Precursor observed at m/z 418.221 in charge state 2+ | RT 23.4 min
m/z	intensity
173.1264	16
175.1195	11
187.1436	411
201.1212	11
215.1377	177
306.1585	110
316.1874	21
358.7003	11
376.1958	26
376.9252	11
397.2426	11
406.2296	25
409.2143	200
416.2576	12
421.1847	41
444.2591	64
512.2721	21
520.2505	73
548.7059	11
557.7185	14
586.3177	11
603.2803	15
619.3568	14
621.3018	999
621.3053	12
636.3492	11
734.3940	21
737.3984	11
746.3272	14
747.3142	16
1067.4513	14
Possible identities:
  TLTVDMR - 0.99
PTMs: none
Molecular formula: C34H62N10O12S
Share of listed intensity explained: 88%
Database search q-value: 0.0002
Matched peaks:
* 175.1195 = y1
* 306.1585 = y2
* 421.1847 = y3
* 520.2505 = y4
* 621.3018 = y5
* 734.3940 = y6
* 215.1377 = b2
* 316.1874 = b3
* 603.2803 = y5-18
* 397.2426 = b4-18
* 512.2721 = b5-18
* 187.1436 = a2
* 409.2143 = parent-18(2+)
* 173.1264 = int(TV-28)
* 201.1212 = int(TV)

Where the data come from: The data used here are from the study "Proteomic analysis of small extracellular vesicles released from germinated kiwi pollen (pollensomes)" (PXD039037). Source species: Actinidia chinensis. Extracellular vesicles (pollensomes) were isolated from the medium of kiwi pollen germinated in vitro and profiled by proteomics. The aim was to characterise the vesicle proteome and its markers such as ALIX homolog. Recorded for this sample: material: extracellular vesicles from pollen; treatment: germinated pollen; medium: germination medium (10% sucrose, boric acid, calcium nitrate). Proteins were cut into peptides with trypsin. MS used: TripleTOF 6600.